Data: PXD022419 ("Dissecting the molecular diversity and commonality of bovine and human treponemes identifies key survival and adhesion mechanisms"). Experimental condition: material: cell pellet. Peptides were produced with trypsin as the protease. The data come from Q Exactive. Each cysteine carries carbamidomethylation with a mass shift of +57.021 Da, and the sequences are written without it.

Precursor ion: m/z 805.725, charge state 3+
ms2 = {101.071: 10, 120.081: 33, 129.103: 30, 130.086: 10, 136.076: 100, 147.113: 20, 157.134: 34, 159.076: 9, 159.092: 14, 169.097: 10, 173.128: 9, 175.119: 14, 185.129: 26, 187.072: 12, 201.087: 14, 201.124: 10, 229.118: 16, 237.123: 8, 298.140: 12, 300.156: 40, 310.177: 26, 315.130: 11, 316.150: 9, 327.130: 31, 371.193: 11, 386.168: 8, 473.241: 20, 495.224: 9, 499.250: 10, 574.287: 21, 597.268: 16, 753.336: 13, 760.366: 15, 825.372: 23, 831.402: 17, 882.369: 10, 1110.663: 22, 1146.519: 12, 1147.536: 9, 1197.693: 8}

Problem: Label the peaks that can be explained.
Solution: 101.071 is immonium Q, 129.103 is y1-18, 130.086 is y1-17, 136.076 is immonium Y, 147.113 is y1, 157.134 is a2, 159.076 is internal DA-28, 159.092 is immonium W, 169.097 is internal PA, 173.128 is internal SL-28, 185.129 is b2, 187.072 is internal DA, 201.124 is internal SL, 229.118 is internal LD, 237.123 is y3^2, 298.140 is internal LDS-18, 300.156 is b3, 310.177 is y2, 315.130 is internal DAQ, 316.150 is internal LDS, 327.130 is internal PDN, 371.193 is b4, 473.241 is y3, 499.250 is b5, 574.287 is y4, 760.366 is y5, 825.372 is b8, 831.402 is y6

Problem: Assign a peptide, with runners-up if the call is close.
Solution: ALDAQPDNPAYLDSLAWTYYK
Estimated confidence: 99%

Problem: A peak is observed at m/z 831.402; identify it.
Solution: m/z 831.402 corresponds to y6, i.e. the last 6 residues (AWTYYK), charge 1+.

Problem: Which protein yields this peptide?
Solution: Tetratricopeptide repeat protein (HMPREF9195_01692, A0AA87NT82, Treponema medium), residues 168 to 188.

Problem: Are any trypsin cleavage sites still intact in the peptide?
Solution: Missed sites: 0.

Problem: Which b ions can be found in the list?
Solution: b2, b3, b4, b5 and b8.